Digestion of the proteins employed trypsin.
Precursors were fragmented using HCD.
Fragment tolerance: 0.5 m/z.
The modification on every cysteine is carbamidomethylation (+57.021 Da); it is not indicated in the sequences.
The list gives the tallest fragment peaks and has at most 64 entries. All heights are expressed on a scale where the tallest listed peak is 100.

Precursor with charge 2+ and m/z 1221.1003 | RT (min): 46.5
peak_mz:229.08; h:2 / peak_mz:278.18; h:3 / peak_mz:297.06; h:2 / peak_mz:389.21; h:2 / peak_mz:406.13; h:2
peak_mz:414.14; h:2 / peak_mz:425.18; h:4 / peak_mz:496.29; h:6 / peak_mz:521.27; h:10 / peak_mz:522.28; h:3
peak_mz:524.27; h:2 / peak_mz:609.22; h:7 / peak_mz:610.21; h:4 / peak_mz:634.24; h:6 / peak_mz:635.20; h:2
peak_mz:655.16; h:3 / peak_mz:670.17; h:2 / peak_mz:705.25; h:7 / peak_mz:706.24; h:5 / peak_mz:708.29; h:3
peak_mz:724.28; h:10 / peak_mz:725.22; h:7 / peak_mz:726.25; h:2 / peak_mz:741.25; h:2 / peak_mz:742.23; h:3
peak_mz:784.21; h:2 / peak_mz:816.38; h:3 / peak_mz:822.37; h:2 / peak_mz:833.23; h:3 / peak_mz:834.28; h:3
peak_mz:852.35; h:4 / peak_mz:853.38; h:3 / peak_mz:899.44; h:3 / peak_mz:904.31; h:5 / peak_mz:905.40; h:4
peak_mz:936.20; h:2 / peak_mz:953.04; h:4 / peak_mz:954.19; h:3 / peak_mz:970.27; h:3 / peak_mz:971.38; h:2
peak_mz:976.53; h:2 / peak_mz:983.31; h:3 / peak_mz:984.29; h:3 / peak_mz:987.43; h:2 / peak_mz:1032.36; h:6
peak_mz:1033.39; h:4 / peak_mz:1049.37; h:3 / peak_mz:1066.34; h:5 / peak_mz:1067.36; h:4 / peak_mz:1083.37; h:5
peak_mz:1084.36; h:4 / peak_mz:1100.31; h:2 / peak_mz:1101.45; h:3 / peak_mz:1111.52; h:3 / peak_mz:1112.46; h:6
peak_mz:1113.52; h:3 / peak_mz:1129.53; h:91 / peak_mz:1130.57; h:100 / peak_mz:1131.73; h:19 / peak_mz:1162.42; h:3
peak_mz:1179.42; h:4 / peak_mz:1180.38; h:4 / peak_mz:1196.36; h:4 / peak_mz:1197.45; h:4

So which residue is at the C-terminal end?
Lysine (K).

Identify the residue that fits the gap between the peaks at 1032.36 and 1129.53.
The residue matching the gap of 97.17 is proline (P), residue mass 97.05.

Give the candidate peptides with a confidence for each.
* ANNNSGNSNNLLVPGAAQAIDQMK (confidence 0.99)

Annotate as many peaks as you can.
278.18 = y2, 406.13 = y3, 414.14 = b4, 521.27 = y4, 522.28 = y4 iso1, 634.24 = y5, 635.20 = y5 iso1, 655.16 = b7-NH3, 705.25 = y6, 741.25 = b8-H2O, 742.23 = b8-NH3, 816.38 = y7-NH3, 904.31 = y8, 970.27 = b10-NH3, 987.43 = b10, 1032.36 = y10, 1033.39 = y10 iso1, 1083.37 = b11-NH3, 1084.36 = b11-NH3 iso1, 1100.31 = b11, 1111.52 = y11-H2O, 1112.46 = y11-NH3, 1113.52 = y11-NH3 iso1, 1129.53 = y11, 1196.36 = b12-NH3, 1197.45 = b12-NH3 iso1

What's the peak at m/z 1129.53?
m/z: 1129.53 | Ion: y11 | Description: the last 11 residues (PGAAQAIDQMK), charge 1+

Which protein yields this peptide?
Small, acid-soluble spore protein A (sspA, P04831), residues 2 to 25.

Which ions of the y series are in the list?
y2, y3, y4, y5, y6, y8, y10 and y11.

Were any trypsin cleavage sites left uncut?
Zero missed sites.